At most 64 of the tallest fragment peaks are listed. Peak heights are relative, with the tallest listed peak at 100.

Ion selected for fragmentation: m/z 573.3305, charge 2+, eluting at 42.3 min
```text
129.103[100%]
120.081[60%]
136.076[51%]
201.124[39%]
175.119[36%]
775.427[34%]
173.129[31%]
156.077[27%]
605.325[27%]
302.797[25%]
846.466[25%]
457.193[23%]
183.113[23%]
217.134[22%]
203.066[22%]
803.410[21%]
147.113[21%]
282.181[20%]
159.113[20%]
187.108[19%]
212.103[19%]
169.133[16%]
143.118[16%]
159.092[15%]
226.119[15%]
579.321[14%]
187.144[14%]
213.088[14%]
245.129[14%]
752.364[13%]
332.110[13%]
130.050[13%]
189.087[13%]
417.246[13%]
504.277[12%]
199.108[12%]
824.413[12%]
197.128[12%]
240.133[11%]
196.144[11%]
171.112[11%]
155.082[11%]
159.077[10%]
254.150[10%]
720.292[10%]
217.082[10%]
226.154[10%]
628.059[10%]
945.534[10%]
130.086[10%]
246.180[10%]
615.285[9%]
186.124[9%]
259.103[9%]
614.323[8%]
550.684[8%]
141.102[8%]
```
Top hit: ISVAGITSGNVK
Estimated probability: 0.99
Modifications: none
Intensity explained: 35%
Backbone bonds with an ion: 8 of 11
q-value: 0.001
Residues the ladder does not order: I1-S2, G5-I6, G9-N10
What each peak is: y1-18 (129.103); b2 (201.124); y8 (775.427); a2 (173.129); y6 (605.325); y9 (846.466); b2-18 (183.113); y1 (147.113); b3-18 (282.181); y4 (417.246); y5 (504.277); y10 (945.534); y1-17 (130.086); y2 (246.180); int SGN (259.103)

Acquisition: Recorded for this sample: material: conidial surface peptides (trypsin shaving); medium: potato dextrose agar. Enzyme: trypsin. Instrument: Q Exactive HF.